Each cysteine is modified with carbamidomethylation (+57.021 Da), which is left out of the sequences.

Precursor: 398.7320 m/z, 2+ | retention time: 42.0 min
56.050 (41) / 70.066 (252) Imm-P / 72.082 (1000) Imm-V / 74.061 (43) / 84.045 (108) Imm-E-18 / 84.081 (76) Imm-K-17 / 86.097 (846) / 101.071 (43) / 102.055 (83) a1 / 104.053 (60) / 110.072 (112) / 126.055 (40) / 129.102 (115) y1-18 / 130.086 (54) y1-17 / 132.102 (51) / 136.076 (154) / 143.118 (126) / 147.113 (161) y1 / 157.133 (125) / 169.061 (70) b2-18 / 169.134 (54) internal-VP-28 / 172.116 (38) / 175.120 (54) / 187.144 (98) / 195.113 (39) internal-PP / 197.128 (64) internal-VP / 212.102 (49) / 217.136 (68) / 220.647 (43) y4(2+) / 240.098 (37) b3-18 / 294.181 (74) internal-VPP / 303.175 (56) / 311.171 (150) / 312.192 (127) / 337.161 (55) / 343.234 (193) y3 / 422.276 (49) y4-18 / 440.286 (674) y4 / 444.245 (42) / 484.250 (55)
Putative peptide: EGAVPPVK
Certainty: 90%
Chemical formula: C36H61N9O11
Mass error: +0.5 ppm
Explained intensity: 56%
Bond coverage: 3 of 7
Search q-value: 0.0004
Measured neutral mass: 795.449 Da

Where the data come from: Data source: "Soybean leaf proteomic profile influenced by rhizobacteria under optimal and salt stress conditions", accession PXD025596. The sample material stems from Glycine max. The sample: material: leaf; setting: growth chamber, vermiculite; time: 28 days after planting. For digestion, trypsin was used. Acquisition instrument: Q Exactive HF.